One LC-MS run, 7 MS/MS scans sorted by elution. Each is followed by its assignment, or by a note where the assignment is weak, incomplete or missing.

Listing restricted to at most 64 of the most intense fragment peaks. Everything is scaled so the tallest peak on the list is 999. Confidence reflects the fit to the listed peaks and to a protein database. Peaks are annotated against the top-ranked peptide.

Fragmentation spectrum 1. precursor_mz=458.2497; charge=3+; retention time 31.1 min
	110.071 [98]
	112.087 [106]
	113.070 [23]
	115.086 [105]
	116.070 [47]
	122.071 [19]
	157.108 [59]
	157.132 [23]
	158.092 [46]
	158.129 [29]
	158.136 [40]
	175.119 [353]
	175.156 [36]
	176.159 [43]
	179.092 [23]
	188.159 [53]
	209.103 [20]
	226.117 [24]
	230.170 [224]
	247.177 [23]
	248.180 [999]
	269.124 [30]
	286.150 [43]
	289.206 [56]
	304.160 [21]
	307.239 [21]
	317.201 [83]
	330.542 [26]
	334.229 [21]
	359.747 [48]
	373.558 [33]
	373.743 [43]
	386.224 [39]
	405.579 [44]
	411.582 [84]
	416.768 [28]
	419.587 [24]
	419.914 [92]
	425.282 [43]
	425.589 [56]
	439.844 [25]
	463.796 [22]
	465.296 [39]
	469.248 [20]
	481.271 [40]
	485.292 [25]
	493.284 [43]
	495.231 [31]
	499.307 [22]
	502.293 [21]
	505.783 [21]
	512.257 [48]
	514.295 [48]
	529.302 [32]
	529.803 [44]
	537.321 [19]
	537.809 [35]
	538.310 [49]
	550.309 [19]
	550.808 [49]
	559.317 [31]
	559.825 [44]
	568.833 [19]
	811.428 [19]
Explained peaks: none
Peptide matches: none found
Neutral mass: 1371.727 Da

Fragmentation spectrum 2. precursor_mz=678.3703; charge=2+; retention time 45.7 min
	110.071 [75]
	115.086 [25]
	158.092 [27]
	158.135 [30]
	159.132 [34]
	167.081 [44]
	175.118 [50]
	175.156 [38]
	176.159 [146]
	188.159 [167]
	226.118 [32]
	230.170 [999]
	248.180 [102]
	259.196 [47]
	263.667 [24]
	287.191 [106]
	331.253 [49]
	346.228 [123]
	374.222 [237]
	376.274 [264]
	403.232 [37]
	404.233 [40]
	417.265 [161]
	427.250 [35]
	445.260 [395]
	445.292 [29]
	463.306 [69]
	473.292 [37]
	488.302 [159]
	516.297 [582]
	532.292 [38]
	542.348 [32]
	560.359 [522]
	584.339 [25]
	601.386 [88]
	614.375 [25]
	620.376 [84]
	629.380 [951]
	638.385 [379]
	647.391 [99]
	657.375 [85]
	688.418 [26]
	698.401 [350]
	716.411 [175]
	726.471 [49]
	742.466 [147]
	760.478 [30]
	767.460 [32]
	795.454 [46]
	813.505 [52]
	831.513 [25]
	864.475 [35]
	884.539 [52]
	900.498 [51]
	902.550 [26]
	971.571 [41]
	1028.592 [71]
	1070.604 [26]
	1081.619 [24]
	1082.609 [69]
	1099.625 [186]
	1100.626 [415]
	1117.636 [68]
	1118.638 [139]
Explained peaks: none
Peptide matches: unidentified
Neutral mass: 1354.726 Da

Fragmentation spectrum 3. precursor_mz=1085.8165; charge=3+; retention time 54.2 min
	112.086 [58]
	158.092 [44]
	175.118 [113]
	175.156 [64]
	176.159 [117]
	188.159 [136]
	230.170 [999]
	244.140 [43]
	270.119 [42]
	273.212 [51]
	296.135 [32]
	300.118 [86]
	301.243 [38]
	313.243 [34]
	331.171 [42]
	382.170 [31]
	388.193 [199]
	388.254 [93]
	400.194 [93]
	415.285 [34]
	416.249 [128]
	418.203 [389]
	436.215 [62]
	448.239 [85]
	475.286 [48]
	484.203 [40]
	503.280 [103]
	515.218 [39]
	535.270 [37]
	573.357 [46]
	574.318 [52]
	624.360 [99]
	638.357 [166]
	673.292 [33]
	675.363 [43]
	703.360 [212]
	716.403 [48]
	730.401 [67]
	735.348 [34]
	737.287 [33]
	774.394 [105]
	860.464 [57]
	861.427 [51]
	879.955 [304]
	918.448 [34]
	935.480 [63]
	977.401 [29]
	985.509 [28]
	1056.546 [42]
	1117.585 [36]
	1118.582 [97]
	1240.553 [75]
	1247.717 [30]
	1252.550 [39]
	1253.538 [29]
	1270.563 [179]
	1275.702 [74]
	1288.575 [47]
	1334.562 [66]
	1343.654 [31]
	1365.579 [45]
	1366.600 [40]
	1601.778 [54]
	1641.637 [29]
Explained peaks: none
Peptide matches: no confident match
Neutral mass: 3254.428 Da

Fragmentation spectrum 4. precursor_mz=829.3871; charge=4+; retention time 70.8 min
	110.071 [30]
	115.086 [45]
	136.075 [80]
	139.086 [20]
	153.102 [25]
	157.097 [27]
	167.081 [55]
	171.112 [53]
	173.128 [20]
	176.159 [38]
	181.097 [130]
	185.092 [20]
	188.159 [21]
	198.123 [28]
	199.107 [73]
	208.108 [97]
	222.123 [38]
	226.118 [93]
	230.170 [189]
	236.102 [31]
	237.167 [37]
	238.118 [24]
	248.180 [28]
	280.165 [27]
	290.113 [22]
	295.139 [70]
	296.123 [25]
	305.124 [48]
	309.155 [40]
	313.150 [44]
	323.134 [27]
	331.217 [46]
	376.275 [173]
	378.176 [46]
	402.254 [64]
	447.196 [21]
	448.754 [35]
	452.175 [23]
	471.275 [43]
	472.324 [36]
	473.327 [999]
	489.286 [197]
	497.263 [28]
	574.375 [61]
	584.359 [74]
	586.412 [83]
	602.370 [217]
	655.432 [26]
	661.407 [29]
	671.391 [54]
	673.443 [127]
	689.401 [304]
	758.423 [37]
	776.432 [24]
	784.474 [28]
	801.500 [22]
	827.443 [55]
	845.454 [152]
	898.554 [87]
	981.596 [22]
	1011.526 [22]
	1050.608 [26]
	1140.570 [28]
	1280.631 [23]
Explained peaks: 376.275 [y1 +K[+229.1629]] | 473.327 [y2 +P] | 237.167 [y2++] | 586.412 [y3 +L] | 673.443 [y4 +S] | 801.500 [y5 +Q] | 898.554 [y6 +P] | 331.217 [b1 +[+229.1629]-T] | 402.254 [b2 +A] | 489.286 [b3 +S] | 602.370 [b4 +I] | 689.401 [b5 +S] | 776.432 [b6 +S] | 655.432 [y4-H2O] | 784.474 [y5-NH3] | 981.596 [y7-H3PO4] | 471.275 [b3-H2O] | 584.359 [b4-H2O] | 671.391 [b5-H2O] | 758.423 [b6-H2O] | 845.454 [b7-H3PO4] | 574.375 [a4] | 661.407 [a5] | 157.097 [VG internal] | 167.081 [PS-H2O internal] | 171.112 [TP-CO internal] | 181.097 [TP-H2O internal] | 185.092 [PS internal] | 198.123 [PQ-CO internal] | 199.107 [TP internal] | 226.118 [PQ internal] | 295.139 [PQS-H2O internal] | 313.150 [PQS internal] | 136.075 [immonium Y] | 230.170 [cleaved tag]
Peptide matches:
1) [+229.1629]-TASISSS[+79.9663]PSEGTPTVGSYGC[+57.0215]T[+79.9663]PQSLPK[+229.1629] (confidence 0.30)
2) [+229.1629]-TASISSS[+79.9663]PSEGT[+79.9663]PTVGSYGC[+57.0215]TPQSLPK[+229.1629] (confidence 0.25)
3) [+229.1629]-TASISSS[+79.9663]PSEGTPTVGS[+79.9663]YGC[+57.0215]TPQSLPK[+229.1629] (confidence 0.05)
4) [+229.1629]-TASISSS[+79.9663]PS[+79.9663]EGTPTVGSYGC[+57.0215]TPQSLPK[+229.1629] (confidence 0.05)
5) something unlisted (confidence 0.35)
Localization is not certain.
Neutral mass: 3313.519 Da

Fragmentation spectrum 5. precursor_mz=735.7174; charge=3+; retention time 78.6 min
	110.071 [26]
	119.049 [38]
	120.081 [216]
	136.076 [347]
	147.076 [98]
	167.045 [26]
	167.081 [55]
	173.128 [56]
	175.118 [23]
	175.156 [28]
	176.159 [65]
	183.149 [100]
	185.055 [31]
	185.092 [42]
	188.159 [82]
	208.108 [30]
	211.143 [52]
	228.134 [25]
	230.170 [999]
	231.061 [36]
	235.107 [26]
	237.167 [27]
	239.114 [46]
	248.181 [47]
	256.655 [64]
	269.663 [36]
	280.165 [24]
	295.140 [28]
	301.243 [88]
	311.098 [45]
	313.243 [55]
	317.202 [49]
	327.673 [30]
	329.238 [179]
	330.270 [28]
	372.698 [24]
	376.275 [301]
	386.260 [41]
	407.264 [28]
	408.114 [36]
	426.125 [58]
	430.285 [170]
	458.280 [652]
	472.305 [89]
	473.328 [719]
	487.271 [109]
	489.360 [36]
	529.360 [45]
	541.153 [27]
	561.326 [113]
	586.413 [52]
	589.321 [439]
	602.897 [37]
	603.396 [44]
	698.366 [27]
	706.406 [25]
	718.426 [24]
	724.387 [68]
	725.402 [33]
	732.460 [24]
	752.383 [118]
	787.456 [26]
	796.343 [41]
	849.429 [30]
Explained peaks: none
Peptide matches: unassigned
Neutral mass: 2204.130 Da

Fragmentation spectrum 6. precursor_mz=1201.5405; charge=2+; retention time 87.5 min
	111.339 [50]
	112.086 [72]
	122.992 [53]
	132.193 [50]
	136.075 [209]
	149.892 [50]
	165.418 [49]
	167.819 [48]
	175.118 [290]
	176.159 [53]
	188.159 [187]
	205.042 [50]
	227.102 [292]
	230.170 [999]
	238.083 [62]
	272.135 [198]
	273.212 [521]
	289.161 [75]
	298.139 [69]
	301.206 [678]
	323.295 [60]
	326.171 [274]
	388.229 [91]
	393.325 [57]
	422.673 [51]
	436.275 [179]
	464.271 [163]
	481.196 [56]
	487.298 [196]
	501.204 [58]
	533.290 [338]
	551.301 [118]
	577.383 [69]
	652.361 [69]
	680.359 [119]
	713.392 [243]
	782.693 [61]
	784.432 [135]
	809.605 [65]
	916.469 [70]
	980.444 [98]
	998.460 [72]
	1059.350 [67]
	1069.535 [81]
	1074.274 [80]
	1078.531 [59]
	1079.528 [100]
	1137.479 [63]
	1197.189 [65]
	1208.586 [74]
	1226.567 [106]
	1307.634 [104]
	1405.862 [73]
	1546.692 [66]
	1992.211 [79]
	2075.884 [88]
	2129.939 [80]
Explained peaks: 175.118 [y1 +R] | 289.161 [y2 +N] | 388.229 [y3 +V] | 487.298 [y4 +V] | 713.392 [y6 +PE] | 784.432 [y7 +A] | 1078.531 [y9 +YM] | 301.206 [b1 +[+229.1629]-A] | 464.271 [b2 +Y] | 551.301 [b3 +S] | 272.135 [y2-NH3] | 533.290 [b3-H2O] | 680.359 [b4-H2O] | 998.460 [b7-H3PO4] | 1226.567 [b9-H3PO4] | 273.212 [a1] | 436.275 [a2] | 227.102 [PE internal] | 298.139 [APE internal] | 326.171 [PEV internal] | 112.086 [immonium R-NH3] | 136.075 [immonium Y] | 230.170 [cleaved tag]
Peptide matches:
1) [+229.1629]-AYSFC[+57.0215]GT[+79.9663]VEYMAPEVVNR (confidence 0.55)
2) [+229.1629]-AYS[+79.9663]FC[+57.0215]GTVEYMAPEVVNR (confidence 0.45)
Localization is not certain.
Neutral mass: 2401.066 Da

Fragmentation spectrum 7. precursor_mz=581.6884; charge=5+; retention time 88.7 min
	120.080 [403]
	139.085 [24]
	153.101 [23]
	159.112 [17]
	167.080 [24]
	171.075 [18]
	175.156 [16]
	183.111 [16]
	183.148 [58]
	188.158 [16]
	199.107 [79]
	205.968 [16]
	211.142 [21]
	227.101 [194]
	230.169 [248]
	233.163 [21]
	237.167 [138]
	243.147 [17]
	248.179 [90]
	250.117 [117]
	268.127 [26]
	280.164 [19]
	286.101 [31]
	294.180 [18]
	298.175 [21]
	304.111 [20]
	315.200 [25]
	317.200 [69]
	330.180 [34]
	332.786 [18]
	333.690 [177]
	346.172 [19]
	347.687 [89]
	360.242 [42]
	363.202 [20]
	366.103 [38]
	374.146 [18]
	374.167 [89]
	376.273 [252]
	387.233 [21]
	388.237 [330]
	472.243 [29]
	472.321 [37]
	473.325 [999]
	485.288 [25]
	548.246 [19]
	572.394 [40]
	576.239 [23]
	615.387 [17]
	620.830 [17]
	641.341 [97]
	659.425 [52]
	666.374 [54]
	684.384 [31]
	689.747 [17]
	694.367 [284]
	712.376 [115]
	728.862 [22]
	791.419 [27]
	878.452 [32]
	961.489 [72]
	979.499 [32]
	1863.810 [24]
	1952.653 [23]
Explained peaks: 376.273 [y1 +K[+229.1629]] | 473.325 [y2 +P] | 237.167 [y2++] | 572.394 [y3 +V] | 659.425 [y4 +S] | 666.374 [y10++] | 317.200 [b1 +[+229.1629]-S] | 388.237 [b2 +A] | 485.288 [b3 +P] | 641.341 [b5-H2O] | 712.376 [b6-H2O] | 360.242 [a2] | 183.148 [PL-CO internal] | 199.107 [PE-CO internal] | 211.142 [PL internal] | 227.101 [PE internal] | 366.103 [PST[+79.9663] internal] | 374.167 [PEF internal] | 576.239 [PST[+79.9663]PL internal] | 120.080 [immonium F] | 230.169 [cleaved tag]
Peptide matches:
1) [+229.1629]-SAPSSAPST[+79.9663]PLS[+79.9663]TDAPEFLSVPK[+229.1629] (confidence 0.20)
2) [+229.1629]-SAPSSAPST[+79.9663]PLST[+79.9663]DAPEFLSVPK[+229.1629] (confidence 0.10)
3) [+229.1629]-SAPSS[+79.9663]APSTPLS[+79.9663]TDAPEFLSVPK[+229.1629] (confidence 0.10)
4) [+229.1629]-SAPSS[+79.9663]APST[+79.9663]PLSTDAPEFLSVPK[+229.1629] (confidence 0.05)
5) something unlisted (confidence 0.55)
Localization is not certain.
Neutral mass: 2903.406 Da

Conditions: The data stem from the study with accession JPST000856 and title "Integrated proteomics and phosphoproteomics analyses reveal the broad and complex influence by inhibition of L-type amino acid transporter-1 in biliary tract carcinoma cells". This one is from Homo sapiens. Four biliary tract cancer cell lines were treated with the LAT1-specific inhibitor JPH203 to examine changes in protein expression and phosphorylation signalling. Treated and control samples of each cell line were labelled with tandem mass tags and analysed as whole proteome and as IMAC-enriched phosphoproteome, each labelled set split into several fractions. Sample conditions: strain: KKU-100; material: biliary tract cancer cells; extract: IMAC phosphopeptide enrichment. Enzyme: trypsin. The data come from Q Exactive.